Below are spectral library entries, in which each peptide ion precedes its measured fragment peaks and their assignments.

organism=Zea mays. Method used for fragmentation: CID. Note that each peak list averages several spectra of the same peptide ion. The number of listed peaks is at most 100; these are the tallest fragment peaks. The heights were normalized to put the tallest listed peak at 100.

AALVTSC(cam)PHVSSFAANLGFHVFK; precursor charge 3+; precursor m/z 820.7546
249.154 28
256.160 27 b3
277.149 23 y2-NH3
355.230 17 b4
530.299 15 y4
559.310 18
583.220 10
677.366 13 y5
734.388 43 y6
745.409 10
767.394 13
795.391 17
802.429 26
822.424 19
822.942 26
847.472 14 y7
859.450 83
867.458 19
879.449 35 y16^2+
923.999 15
959.966 8
961.513 10 y8
962.515 11 y8 iso1
963.476 12
972.532 25
974.522 39
1002.980 31 y18^2+
1030.539 14
1032.551 13 y9
1039.041 36
1043.573 19
1044.998 11 y19-NH3^2+
1053.500 95 y19^2+
1087.076 13
1095.583 100
1103.034 51 y20^2+
1114.612 15
1152.128 13
1159.577 16 y21^2+
Confidence in the match: near certain

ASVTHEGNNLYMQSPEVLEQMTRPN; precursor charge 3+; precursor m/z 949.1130
230.110 49 y2
386.206 48 y3
487.253 64 y4
594.270 30
618.292 43 y5
657.321 89 y11^2+
700.835 43 y12^2+
723.317 64 b13^2+
746.349 61 y6
758.328 39 b14-NH3^2+
764.865 22 y13^2+
766.835 100 b14^2+
830.889 18
867.064 33
875.394 71 y7
929.413 47 b17^2+
943.432 46 p-NH3^3+
950.754 50
985.957 32 b18^2+
988.475 53 y8
1023.475 38 b10
1051.481 22
1114.505 24 b20^2+
1180.527 28
1186.538 32 b11
1230.547 29 b22^2+
1308.597 70 b23^2+
1313.635 42 y11
Confidence in the match: near certain

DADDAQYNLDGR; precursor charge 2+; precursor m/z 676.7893
232.137 5 y2
347.162 14 y3
401.124 5
417.117 23 b4
430.148 6 internal DDAQ
442.150 4
443.133 4
460.163 7 a5
460.243 19 y4
470.141 6 b5-H2O
488.154 25 b5
505.183 10
574.285 54 y5
578.275 15
598.200 6 b6-H2O
616.211 19 b6
667.777 6 p-H2O^2+
720.315 8 y6-NH3
737.346 100 y6
761.262 4 b7-H2O
779.276 9 b7
847.392 6 y7-H2O
848.376 16 y7-NH3
865.403 72 y7
893.315 4 b8
919.420 7 y8-NH3
936.440 28 y8
1006.401 4 b9
1051.463 22 y9
1149.471 5 y10-NH3
1166.493 9 y10
Confidence in the match: near certain

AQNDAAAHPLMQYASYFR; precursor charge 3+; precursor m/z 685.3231
284.084 6
351.166 5 internal AAAH
372.142 3 internal NDAA
429.163 5 b4
552.242 5 b11-NH3^2+
572.271 15 y4
580.239 15
638.806 9
643.309 16 y5
645.307 5
655.628 15
656.298 5
661.624 8 y17^3+
661.968 6 y17^3+ iso1
673.969 10
679.641 28 p-NH3^3+
706.831 11 y11^2+
707.337 12 y11^2+ iso1
762.295 6 b8-NH3
777.865 20 y13^2+
781.880 5
783.403 7
806.381 14 y6
807.373 5 y6 iso1
813.389 20 y14^2+
870.903 13 y15^2+
919.919 5
927.919 100 y16^2+
934.429 18 y7
983.936 12
996.950 3
997.435 7
1063.484 6
1065.467 9 y8
1275.595 20 y10
1276.620 7
Confidence in the match: near certain

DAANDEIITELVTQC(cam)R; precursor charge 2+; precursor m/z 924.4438
229.114 22
270.110 10
280.126 13
285.177 10
297.101 11
327.130 11
327.162 9
335.141 29 y2
351.142 11
354.090 10
430.150 10 internal ANDE
528.154 10
529.201 16
559.283 20
560.279 22 y9^2+
562.284 12
564.248 100 y4
566.246 17
571.187 13
599.199 27
611.259 10
616.214 27 b6
623.762 10
626.321 13
642.304 23
645.232 12
645.295 16 y5-H2O
647.280 14
648.792 12
663.312 28 y5
701.304 19 a7
703.373 9
706.317 11
712.274 10 b7-NH3
713.287 12
719.839 20
729.295 69 b7
729.843 9 y12-H2O^2+
731.848 13
752.341 11
754.338 24
770.359 32
771.318 17
776.393 35 y6
779.339 17
781.377 11
785.357 10
796.377 29
797.365 18
804.148 10
819.155 10
822.885 14 y14-NH3^2+
829.296 9
833.422 10
833.875 19
834.333 9
839.354 11
840.853 12
842.378 52 b8
842.845 10
861.438 11
872.427 10
880.397 12
880.961 9
892.396 15
893.414 12
896.404 16
905.440 47 y7
915.433 10 p-H2O^2+
915.938 25
916.391 17
917.418 14
926.420 91
926.437 70
926.850 15
926.877 24
933.425 11
943.429 25 b9
954.955 11
1006.482 52 y8
1007.487 53 y8 iso1
1011.925 10
1030.847 12
1041.559 17
1043.483 10
1045.758 10
1055.447 13 b10-NH3
1056.472 10
1072.485 20 b10
1073.458 10
1078.483 13
1097.494 13
1117.038 13
1119.566 36 y9
1121.571 26
1122.595 16
1185.551 12 b11
1232.658 27 y10
1234.660 17
1273.557 10
Confidence in the match: near certain